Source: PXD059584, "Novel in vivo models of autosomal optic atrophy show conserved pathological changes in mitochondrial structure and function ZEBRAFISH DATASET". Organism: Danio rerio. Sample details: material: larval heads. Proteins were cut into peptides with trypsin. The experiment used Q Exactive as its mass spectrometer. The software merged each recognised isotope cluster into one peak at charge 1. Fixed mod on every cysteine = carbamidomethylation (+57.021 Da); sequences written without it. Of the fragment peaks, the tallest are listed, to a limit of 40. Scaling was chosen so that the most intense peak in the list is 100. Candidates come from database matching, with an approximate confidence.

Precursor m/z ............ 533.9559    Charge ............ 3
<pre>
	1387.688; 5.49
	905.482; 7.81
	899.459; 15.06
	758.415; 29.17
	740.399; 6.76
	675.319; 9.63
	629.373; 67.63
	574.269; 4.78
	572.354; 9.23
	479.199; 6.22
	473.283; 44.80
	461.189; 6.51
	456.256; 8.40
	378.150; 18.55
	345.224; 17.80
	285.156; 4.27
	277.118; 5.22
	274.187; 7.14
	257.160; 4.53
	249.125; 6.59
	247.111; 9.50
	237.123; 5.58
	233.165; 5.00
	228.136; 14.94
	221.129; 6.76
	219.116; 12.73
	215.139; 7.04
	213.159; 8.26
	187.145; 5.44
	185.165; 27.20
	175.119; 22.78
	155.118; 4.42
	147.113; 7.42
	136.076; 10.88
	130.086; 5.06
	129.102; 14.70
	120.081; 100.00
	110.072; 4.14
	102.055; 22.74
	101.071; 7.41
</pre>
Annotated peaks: 147.11 = y1 +K; 899.46 = y7; 1387.69 = y11; 213.16 = b2 +IV; 129.10 = y1-H2O; 130.09 = y1-NH3; 185.17 = a2; 102.06 = Imm-E; 110.07 = Imm-H; 120.08 = Imm-F
Interpretation: IVLNFNPHFELEK, probable, 90%
Modifications: none
Chemical formula: C76H114N18O20
Theoretical neutral mass: 1598.8457 Da
Explained intensity: 36%
Bonds covered: 3 of 12
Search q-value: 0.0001
Residues the ladder does not order: I1-V2, L3-N6, P7-E12